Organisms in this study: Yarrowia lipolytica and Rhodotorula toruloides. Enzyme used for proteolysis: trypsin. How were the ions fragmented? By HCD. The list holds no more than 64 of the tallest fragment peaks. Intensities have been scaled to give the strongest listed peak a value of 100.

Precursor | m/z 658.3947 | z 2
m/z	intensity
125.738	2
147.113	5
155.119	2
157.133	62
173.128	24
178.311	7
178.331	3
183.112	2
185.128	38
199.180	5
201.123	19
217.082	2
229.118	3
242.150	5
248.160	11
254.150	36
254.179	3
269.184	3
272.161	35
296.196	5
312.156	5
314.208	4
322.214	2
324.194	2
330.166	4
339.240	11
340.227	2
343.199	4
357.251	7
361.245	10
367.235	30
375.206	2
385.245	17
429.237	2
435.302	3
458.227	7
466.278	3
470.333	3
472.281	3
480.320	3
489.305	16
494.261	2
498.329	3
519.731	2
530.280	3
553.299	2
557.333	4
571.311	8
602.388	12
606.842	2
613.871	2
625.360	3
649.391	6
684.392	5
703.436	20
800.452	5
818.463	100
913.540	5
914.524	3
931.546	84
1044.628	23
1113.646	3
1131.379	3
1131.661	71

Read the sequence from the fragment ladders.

The precursor, m/z 658.3947 with charge state 2+, has neutral mass 1314.775 Da.

y-ion ladder, read starting at the C-terminus, from H2O plus a proton (19.018):
y1 147.113: +128.095 = K
y2 248.160: +101.047 = T
y3 361.245: +113.085 = L/I
y4 489.305: +128.060 = Q
y5 602.388: +113.083 = L/I
y6 703.436: +101.048 = T
y7 818.463: +115.027 = D
y8 931.546: +113.083 = L/I
y9 1044.628: +113.082 = L/I
y10 1131.661: +87.033 = S
How far from the last y ion to MH+? 184.12 = maybe A + L/I; order not shown

With a proton (1.007) as the starting point, the b ladder from the N-terminus reads:
b2 185.128: +184.121 = maybe A + L/I; order not shown
b3 272.161: +87.033 = S
b4 385.245: +113.084 = L/I
b5 498.329: +113.084 = L/I

What the steps support is (184.121 Da)SLLDTLQLTK; they leave the rest open. Read L as L or I.

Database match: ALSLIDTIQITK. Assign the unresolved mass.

Gap 184.121 -> AL (184.121)
Its calculated mass is 1314.776 Da, and the precursor gives 1314.775.

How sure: near certain, 99%
Fragment matches:
| m/z | ion |
|---|---|
| 147.113 | y1 |
| 248.160 | y2 |
| 361.245 | y3 |
| 489.305 | y4 |
| 602.388 | y5 |
| 703.436 | y6 |
| 818.463 | y7 |
| 931.546 | y8 |
| 466.278 | y8^2 |
| 1044.628 | y9 |
| 1131.661 | y10 |
| 185.128 | b2 |
| 272.161 | b3 |
| 385.245 | b4 |
| 498.329 | b5 |
| 472.281 | y4-NH3 |
| 800.452 | y7-H2O |
| 913.540 | y8-H2O |
| 914.524 | y8-NH3 |
| 1113.646 | y10-H2O |
| 557.333 | y10-H2O^2 |
| 613.871 | y11-H2O^2 |
| 254.150 | b3-H2O |
| 367.235 | b4-H2O |
| 480.320 | b5-H2O |
| 157.133 | a2 |
| 357.251 | a4 |
| 470.333 | a5 |
| 649.391 | precursor-H2O^2 |
| 173.128 | internal-LS-CO |
| 183.112 | internal-LS-H2O |
| 201.123 | internal-LS |
| 217.082 | internal-DT |
| 229.118 | internal-ID |
| 242.150 | internal-IQ |
| 296.196 | internal-LSL-H2O |
| 312.156 | internal-IDT-H2O |
| 314.208 | internal-LSL |
| 330.166 | internal-IDT |
| 343.199 | internal-TIQ |
| 429.237 | internal-SLID |
| 458.227 | internal-DTIQ |